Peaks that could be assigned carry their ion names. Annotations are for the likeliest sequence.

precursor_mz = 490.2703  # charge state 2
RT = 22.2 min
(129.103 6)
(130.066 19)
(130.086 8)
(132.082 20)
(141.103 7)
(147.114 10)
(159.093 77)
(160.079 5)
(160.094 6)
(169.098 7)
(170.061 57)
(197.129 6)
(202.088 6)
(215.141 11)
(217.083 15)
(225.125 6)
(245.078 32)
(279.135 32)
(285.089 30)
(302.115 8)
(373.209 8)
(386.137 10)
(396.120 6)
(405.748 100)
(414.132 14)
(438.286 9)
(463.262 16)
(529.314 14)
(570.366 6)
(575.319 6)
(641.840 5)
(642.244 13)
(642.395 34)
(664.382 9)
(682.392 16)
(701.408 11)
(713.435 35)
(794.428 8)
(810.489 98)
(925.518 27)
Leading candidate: no peptide assigned
Measured neutral mass: 978.526 Da

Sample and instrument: The sample was digested using trypsin. Instrument: Orbitrap Exploris 480, HCD.